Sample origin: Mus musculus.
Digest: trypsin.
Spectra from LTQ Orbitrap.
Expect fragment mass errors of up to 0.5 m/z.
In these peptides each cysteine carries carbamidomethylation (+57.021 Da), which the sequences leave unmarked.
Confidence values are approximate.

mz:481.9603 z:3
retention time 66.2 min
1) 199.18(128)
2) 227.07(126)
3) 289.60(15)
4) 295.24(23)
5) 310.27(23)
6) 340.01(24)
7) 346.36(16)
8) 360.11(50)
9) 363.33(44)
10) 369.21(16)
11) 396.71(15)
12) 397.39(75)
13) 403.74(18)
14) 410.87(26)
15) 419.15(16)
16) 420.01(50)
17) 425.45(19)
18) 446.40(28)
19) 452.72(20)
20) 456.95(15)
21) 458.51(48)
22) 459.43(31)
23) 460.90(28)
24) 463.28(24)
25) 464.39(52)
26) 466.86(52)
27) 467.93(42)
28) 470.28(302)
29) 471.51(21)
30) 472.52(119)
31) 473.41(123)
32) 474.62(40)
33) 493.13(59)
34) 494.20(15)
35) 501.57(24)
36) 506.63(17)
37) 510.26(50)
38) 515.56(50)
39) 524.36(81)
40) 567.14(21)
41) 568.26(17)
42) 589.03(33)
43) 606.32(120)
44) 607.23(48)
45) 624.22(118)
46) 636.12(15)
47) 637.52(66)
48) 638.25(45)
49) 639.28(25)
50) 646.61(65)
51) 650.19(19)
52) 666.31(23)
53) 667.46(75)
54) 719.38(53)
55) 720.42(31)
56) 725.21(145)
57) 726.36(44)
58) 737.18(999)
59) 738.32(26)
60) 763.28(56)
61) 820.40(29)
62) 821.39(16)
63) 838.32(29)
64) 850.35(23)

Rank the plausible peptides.
1) K(+6.02)TQEILSQLPFK(+6.02) [confident]

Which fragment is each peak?
y6 (725.21), y3++ (199.18), b5 (606.32), b9++ (524.36), b4 (493.13), b6 (719.38), y4 (510.26), b5 isotope (607.23), y5 (638.25), y6++ (363.33), y6 isotope (726.36), b6 isotope (720.42), y7 (838.32), b4 isotope (494.20)